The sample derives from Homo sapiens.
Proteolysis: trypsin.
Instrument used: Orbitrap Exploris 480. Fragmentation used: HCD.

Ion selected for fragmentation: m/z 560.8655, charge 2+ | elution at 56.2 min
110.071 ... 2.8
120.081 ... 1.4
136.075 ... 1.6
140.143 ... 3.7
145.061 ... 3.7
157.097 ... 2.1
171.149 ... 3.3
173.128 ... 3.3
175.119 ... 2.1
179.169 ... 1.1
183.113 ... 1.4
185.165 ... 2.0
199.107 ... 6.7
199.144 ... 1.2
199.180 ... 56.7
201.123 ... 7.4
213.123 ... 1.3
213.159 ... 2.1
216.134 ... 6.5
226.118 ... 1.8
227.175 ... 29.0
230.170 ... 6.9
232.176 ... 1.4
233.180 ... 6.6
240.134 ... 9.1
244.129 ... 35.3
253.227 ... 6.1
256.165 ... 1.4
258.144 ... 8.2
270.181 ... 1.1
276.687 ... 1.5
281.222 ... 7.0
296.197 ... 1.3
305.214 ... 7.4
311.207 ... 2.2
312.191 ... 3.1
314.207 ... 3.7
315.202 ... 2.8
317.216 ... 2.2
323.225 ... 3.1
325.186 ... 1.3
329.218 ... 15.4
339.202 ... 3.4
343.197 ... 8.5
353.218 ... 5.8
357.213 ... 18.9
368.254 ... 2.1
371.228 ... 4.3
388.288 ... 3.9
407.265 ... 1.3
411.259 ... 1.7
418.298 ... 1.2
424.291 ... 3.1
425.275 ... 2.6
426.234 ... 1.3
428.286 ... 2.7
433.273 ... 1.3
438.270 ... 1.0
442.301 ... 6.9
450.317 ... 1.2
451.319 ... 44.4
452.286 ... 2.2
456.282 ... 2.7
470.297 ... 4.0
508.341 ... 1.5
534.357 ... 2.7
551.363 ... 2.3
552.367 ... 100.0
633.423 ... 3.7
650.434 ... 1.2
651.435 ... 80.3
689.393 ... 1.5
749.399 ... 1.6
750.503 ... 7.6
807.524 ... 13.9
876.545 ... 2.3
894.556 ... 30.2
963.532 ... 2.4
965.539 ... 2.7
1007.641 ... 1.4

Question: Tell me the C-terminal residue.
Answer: The residue is lysine (K).

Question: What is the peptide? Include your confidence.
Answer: ILSGVVTK(+304.21)
Match confidence: 99%

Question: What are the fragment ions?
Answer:
552.367	y2
651.435	y3
199.180	a2
451.319	y1
244.129	int SGV
894.556	y6
227.175	b2
357.213	int LSGV
807.524	y5
240.134	int LSG-H2O
343.197	int SGVV
258.144	int LSG
750.503	y4
305.214	cleaved tag
201.123	int LS
442.301	a5
353.218	b4-H2O
371.228	b4
470.297	b5
633.423	y3-H2O
314.207	b3
145.061	int SG
173.128	int LS-CO
171.149	int VV-CO
534.357	y2-H2O
876.545	y6-H2O
452.286	b5-H2O
157.097	int GV
226.118	int SGV-H2O
183.113	int LS-H2O
256.165	int GVV
1007.641	y7
296.197	b3-H2O
199.144	int VV

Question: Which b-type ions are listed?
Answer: b2, b3, b4 and b5.

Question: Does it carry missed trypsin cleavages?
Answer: Zero.

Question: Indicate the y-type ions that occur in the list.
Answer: y1, y2, y3, y4, y5, y6 and y7.